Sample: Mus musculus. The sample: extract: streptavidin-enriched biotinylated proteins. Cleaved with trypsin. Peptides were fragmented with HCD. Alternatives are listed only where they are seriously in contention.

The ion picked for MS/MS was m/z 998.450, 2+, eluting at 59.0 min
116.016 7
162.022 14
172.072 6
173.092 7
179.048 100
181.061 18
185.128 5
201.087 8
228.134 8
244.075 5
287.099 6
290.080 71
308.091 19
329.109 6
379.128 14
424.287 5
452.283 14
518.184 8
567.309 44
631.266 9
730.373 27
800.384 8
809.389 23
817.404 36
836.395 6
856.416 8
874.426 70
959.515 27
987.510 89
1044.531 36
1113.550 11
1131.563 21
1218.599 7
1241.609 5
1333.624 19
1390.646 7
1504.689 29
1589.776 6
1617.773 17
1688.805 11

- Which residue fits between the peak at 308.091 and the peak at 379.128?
  A gap of 71.037 fits alanine (A), residue mass 71.037.

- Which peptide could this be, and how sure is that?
  - (tmtpro)-FDYSGIGSSDGNLAEC(cam): secure, 99%

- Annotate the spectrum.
  - y1, 179.048
- b6, 987.510
- y2-H2O, 290.080
- b5, 874.426
- b2, 567.309
- b7, 1044.531
- b4, 817.404
- b12, 1504.689
- a6, 959.515
- b3, 730.373
- b8, 1131.563
- y2, 308.091
- b10, 1333.624
- b13, 1617.773
- b1, 452.283
- y3, 379.128
- b8-H2O, 1113.550
- b14, 1688.805
- internal NL, 228.134
- b5-H2O, 856.416
- internal AE, 201.087
- b11, 1390.646
- internal AE-CO, 173.092
- b9, 1218.599
- internal DGN, 287.099
- a13, 1589.776
- internal GN, 172.072
- internal LA, 185.128
- a1, 424.287

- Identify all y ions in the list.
  y1, y2 and y3.

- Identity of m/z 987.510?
  m/z 987.510: b6, the first 6 residues (FDYSGI), charge 1+.